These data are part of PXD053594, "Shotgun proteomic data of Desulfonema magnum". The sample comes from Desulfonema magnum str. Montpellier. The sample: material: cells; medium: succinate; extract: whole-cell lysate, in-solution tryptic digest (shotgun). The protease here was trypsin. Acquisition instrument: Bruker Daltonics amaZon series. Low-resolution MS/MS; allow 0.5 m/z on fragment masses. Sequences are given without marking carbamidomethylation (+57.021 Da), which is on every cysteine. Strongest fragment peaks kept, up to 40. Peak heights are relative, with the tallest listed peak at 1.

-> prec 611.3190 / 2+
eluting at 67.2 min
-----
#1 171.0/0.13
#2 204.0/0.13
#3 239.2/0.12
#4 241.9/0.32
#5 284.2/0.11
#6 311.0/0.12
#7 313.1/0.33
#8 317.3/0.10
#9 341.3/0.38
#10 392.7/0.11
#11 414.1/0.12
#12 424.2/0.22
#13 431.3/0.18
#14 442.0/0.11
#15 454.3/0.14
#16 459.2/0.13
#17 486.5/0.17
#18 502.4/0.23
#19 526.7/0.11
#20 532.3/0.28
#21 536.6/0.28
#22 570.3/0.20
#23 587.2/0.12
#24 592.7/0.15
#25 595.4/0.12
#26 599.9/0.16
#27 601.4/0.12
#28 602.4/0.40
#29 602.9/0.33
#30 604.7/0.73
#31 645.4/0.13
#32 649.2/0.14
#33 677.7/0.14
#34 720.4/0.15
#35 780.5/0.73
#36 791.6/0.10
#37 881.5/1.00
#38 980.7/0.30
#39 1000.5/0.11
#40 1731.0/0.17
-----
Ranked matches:
  IGAVTYDANIGK, probability 99%
PTMs: none | Molecular formula: C54H88N14O18 | Calculated monoisotopic mass: 1220.6401 Da | Precursor mass error: -13.6 ppm | Share of listed intensity explained: 44% | Protein match: Cadherin domain-containing protein, DUF4347 (dnm_038860, A0A975BLU0) | Position in protein: 4781-4792 | Protein's organism: Desulfonema magnum | Order taken from the database: I1-G2, Y6-D7, G11-K12
Assigned peaks: 204.0 is y2+ | 317.3 is y3+ | 341.3 is b4+ | 424.2 is b5-H2O+ | 431.3 is y4+ | 502.4 is y5+ | 526.7 is y10++ | 602.4 is parent-H2O++ | 720.4 is b7+ | 780.5 is y7+ | 881.5 is y8+ | 980.7 is y9+ | 1000.5 is b10-H2O+